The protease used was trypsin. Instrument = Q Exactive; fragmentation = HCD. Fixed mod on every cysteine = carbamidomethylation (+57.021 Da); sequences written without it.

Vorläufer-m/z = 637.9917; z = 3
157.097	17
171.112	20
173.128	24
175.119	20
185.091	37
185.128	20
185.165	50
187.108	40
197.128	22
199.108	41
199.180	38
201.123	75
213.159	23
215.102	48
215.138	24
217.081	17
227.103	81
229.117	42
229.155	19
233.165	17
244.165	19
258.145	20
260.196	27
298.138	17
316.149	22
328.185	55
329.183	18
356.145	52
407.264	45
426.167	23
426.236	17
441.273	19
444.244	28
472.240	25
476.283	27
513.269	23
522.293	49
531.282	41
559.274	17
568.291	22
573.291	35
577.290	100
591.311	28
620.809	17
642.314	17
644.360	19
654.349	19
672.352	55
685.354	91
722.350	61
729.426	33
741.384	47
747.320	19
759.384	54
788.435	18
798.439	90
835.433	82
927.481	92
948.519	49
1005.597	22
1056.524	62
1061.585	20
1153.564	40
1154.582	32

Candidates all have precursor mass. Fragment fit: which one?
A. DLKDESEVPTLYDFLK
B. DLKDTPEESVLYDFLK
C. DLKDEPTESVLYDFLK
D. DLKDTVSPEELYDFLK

D

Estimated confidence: 0.99
Interpreted peaks:
577.290: y9(2+)
927.481: y7
685.354: y5
798.439: y6
227.103: internal-PE
201.123: a2
1056.524: y8
672.352: b6
759.384: b7
356.145: internal-PEE
522.293: y4
741.384: b7-H2O
407.264: y3
229.117: b2
199.108: internal-PE-CO
1153.564: y9
187.108: internal-VS
185.091: internal-SP
573.291: b5
444.244: a4
260.196: y2
472.240: b4
426.167: internal-YDF
568.291: y9-H2O(2+)
316.149: internal-DTV
644.360: a6
654.349: b6-H2O
747.320: internal-PEELYD
157.097: internal-SP-CO
217.081: internal-DT
298.138: internal-DTV-H2O
620.809: y10(2+)
Probable co-eluting peptide: DVLLLMDSITR (2+), giving y1 175.119, b2 215.102, b3 328.185, b4 441.273, y4 476.283, y5 591.311, y6 722.350, y7 835.433, y8 948.519